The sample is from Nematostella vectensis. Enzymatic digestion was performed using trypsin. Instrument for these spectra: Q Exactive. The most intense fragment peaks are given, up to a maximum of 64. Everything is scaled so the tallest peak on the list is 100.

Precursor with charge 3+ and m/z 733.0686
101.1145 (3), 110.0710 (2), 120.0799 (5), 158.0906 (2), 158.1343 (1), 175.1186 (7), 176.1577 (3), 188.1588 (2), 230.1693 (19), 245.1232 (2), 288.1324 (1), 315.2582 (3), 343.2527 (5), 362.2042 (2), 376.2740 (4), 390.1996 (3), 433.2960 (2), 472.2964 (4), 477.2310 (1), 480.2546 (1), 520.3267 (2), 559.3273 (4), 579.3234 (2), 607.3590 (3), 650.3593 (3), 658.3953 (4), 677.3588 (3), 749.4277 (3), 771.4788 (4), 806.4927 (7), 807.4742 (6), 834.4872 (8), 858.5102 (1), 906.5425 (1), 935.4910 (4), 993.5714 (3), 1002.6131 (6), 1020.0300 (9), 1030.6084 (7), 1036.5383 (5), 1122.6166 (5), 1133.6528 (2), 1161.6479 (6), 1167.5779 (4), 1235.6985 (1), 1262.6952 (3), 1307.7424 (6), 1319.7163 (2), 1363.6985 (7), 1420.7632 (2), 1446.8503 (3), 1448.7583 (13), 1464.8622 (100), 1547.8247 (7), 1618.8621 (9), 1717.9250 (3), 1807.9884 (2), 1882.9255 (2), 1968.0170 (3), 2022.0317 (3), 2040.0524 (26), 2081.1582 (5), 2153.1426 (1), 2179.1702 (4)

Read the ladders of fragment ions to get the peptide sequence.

With a charge of 3+, the precursor at m/z 733.0686 amounts to 2196.184 Da as a neutral molecule.

Take water plus a proton (19.018) as the start and read the y series from the C-terminus:
y1 175.1186: +156.1008 = R
y(n) 480.2546: +305.1360 = an unassigned stretch
y(n) 579.3234: +99.0688 = V
y(n) 650.3593: +71.0359 = A
y(n) 749.4277: +99.0684 = V
y(n) 935.4910: +186.0633 = possibly W, or A + D, or E + G (order not shown)
y(n) 1036.5383: +101.0473 = T
y(n) 1167.5779: +131.0396 = M
y(n) 1363.6985: +196.1206 = possibly P + V (order not shown)
y(n) 1807.9884: +444.2899 = possibly K(+229.16) + S (order not shown)
Beyond the last y ion, up to the whole peptide (MH+): 389.20 = C(+57.02) with the terminal +229.16

The b ladder begins at 1.007 (a proton) and is read from the N-terminus:
b1 390.1996: +389.1923 = C(+57.02) with the terminal +229.16
b2 477.2310: +87.0314 = S
b3 834.4872: +357.2562 = K(+229.16)
b5 1030.6084: +196.1212 = possibly P + V (order not shown)
b6 1161.6479: +131.0395 = M
b7 1262.6952: +101.0473 = T
b8 1319.7163: +57.0211 = G
b9 1448.7583: +129.0420 = E
b10 1547.8247: +99.0664 = V
b11 1618.8621: +71.0374 = A
b12 1717.9250: +99.0629 = V

Sequence with mass gaps: (+229.16)-C(+57.02)SK(+229.16)[gap 196.1212]MTGEVAV[gap 305.1360]R.

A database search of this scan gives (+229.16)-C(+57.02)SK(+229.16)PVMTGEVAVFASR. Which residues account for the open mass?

The gap of 196.1212 is PV, calculated 196.121.
The gap of 305.1360 is FAS, calculated 305.138.
The whole peptide comes to 2196.180 Da, against 2196.184 measured.

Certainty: 0.99
Peak identities:
Imm-F	120.0799
y1-17	158.0906
y1	175.1186
cleaved tag	230.1693
y2-17	245.1232
a1	362.2042
b1	390.1996
b2	477.2310
y4	480.2546
y5	579.3234
y6	650.3593
y7	749.4277
a3	806.4927
b3	834.4872
y9	935.4910
a5	1002.6131
b5	1030.6084
y10	1036.5383
a6	1133.6528
b6	1161.6479
y11	1167.5779
b7	1262.6952
b8	1319.7163
y13	1363.6985
a9	1420.7632
b9	1448.7583
b10	1547.8247
b11	1618.8621
b12	1717.9250
y15	1807.9884